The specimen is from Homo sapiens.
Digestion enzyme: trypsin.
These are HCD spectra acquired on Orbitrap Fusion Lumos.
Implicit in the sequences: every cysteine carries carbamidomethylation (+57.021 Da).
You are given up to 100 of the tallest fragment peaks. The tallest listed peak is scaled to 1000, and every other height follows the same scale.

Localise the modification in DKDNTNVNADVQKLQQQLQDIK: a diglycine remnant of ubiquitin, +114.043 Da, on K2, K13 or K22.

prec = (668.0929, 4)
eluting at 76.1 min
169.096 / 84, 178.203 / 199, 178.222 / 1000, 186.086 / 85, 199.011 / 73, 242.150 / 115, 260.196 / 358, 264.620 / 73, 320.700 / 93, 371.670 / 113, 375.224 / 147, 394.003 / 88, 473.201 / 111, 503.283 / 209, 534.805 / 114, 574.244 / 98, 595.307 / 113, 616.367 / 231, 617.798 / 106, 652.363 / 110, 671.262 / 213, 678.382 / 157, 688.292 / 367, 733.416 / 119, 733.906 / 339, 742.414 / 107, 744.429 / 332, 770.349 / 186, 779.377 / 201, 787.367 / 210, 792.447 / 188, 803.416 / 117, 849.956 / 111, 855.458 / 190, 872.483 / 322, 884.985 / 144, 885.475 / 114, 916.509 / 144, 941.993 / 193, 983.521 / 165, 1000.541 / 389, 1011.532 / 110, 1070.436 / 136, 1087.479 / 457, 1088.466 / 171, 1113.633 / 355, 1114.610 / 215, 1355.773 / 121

The site is K13, that is, DKDNTNVNADVQK[GG]LQQQLQDIK. The ion evidence from y(2) at 260.196, y(8) at 1000.541 and y(9) at 1113.633 matches a modified K13 and not a modification on K22. K13, not K2, is consistent with b(7) at 787.367, y(15)^2 at 941.993 and b(10) at 1087.479.

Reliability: 98%
Peak labels:
ion	m/z
internal NA	186.086
internal LQ	242.150
y(2)	260.196
y(3)	375.224
b(4)	473.201
y(4)	503.283
b(5)	574.244
y(5)	616.367
b(6)-NH3	671.262
y(10)^2	678.382
b(6)	688.292
y(11)-H2O^2	733.416
y(11)-NH3^2	733.906
y(11)^2	742.414
y(6)	744.429
b(13)-NH3^2	770.349
b(7)	787.367
y(7)-NH3	855.458
y(7)	872.483
y(14)^2	884.985
y(15)^2	941.993
y(8)-NH3	983.521
y(8)	1000.541
b(10)-NH3	1070.436
b(10)	1087.479
y(9)	1113.633
y(10)	1355.773